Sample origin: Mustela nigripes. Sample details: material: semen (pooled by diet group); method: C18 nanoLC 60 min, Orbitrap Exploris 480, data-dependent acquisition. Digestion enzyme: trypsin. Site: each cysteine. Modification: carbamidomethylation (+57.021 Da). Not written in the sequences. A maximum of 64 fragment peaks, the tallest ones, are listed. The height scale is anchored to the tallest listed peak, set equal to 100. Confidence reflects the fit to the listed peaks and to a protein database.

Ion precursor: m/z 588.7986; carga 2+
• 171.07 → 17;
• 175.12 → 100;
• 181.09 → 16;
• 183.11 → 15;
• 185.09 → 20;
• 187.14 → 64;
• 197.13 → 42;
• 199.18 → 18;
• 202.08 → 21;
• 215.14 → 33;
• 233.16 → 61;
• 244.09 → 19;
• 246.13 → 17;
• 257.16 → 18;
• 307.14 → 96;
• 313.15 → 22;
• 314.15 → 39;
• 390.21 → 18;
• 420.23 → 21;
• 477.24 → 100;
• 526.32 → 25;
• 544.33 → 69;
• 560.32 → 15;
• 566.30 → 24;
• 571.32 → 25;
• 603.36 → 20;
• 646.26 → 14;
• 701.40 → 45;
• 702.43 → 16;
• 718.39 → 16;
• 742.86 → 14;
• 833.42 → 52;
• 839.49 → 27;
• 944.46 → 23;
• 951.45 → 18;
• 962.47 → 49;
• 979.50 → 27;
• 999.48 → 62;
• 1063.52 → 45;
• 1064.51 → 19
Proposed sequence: LTEDQIGICK (0.99)
Modifications: only the fixed ones
Precursor error: -2.5 ppm
Intensity explained: 40%
Bond coverage: 7 of 9
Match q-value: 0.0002
Precursor neutral mass: 1175.583 Da
Fragment annotation:
* 477.24 = y(4)
* 307.14 = y(2)
* 187.14 = a(2)
* 833.42 = y(7)
* 962.47 = y(8)
* 1063.52 = y(9)
* 197.13 = b(2)-H2O
* 215.14 = b(2)
* 944.46 = y(8)-H2O
* 420.23 = y(3)
* 718.39 = y(6)